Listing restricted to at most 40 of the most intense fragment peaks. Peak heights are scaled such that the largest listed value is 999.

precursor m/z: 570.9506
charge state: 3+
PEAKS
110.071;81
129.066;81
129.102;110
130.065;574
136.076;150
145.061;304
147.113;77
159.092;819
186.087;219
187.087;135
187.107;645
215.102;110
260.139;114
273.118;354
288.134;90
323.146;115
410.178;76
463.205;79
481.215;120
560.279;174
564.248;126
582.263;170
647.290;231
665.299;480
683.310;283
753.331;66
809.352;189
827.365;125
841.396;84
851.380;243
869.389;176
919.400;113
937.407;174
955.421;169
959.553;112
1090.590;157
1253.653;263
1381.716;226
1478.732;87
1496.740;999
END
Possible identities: {"DVDGAYMTK(cam)VDLQAK": "tentative, 45%", "DVDGAYMTKVD(cam)LQAK": "doubtful, 25%"}
Assignments (first sequence):
- y1-H2O, 129.102
- imm Y, 136.076
- y1, 147.113
- a2, 187.107
- b2, 215.102
- y8, 959.553
- y9, 1090.590
- y10, 1253.653
- y12, 1381.716
- y13-H2O, 1478.732
- y13, 1496.740

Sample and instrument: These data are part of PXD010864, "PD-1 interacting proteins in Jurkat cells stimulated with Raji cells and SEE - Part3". Sampled organism(s): Homo sapiens. Conditions of this sample: strain: Jurkat T cells with Raji B cells; material: cell lysate; extract: Strep-Tactin affinity purification of PD-1 complexes. Digested with trypsin. Spectra from Orbitrap Fusion Lumos. Fragments with a clear isotope pattern were recalculated as singly charged ions.